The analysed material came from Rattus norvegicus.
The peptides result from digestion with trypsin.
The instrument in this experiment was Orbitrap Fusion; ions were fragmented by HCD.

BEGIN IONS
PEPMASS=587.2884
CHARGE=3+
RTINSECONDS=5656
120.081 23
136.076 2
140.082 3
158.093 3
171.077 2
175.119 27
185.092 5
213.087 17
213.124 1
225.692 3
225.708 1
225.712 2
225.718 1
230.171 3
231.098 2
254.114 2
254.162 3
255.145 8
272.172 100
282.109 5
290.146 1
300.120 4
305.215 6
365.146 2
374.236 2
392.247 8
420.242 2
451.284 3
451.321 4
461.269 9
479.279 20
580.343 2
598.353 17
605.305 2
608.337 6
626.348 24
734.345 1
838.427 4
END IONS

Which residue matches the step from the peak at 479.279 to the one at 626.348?
The residue mass of phenylalanine (F) is 147.068, which matches the gap of 147.069.

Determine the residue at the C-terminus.
R = arginine.

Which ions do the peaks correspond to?
y(1) (175.119); y(2) (272.172); y(5) (605.305); y(6) (734.345); b(1) (392.247); b(2) (479.279); b(3) (626.348); b(5) (838.427); y(1)-17 (158.093); y(2)-18 (254.162); y(2)-17 (255.145); b(2)-18 (461.269); b(3)-18 (608.337); a(2) (451.284); a(3) (598.353); int(PD-28) (185.092); int(PD) (213.087); int(TE) (231.098); int(PDS-18) (282.109); int(PDS) (300.120); imm F (120.081); cleaved tag (305.215)

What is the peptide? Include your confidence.
[TMTpro]-SSFPDSTEAFDPR
Chance of being right: 99%

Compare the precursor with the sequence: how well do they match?
The calculated m/z is 587.2868, so the error is +2.7 ppm.

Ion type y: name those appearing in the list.
y1, y2, y5 and y6.

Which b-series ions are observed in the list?
b1, b2, b3 and b5.